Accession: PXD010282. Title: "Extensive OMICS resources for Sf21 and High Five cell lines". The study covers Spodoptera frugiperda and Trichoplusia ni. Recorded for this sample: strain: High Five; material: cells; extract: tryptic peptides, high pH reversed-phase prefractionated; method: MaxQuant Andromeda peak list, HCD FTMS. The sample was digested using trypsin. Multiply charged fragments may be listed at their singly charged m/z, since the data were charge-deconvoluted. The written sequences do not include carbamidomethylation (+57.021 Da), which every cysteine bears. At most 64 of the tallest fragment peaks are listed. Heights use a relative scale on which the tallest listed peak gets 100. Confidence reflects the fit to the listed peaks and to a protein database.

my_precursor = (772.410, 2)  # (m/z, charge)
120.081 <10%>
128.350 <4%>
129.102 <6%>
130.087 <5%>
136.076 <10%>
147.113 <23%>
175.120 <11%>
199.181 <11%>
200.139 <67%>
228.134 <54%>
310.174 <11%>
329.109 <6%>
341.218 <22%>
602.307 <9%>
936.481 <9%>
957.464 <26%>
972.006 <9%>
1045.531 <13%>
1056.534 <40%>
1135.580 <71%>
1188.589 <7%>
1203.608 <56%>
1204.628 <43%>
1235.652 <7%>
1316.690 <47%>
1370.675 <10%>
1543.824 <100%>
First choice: NILFVINSPDVYK, carrying a sodium ion in place of a proton (+21.982 Da) at an undetermined site 0.90
Assigned peaks:
m/z 120.081: imm. F
m/z 129.102: y1-H2O
m/z 130.087: y1-NH3
m/z 136.076: imm. Y
m/z 147.113: y1
m/z 200.139: a2
m/z 228.134: b2
m/z 310.174: y2
m/z 341.218: b3
m/z 602.307: y10^2
m/z 957.464: y8
m/z 1056.534: y9
m/z 1135.580: b10
m/z 1203.608: y10
m/z 1316.690: y11
m/z 1543.824: parent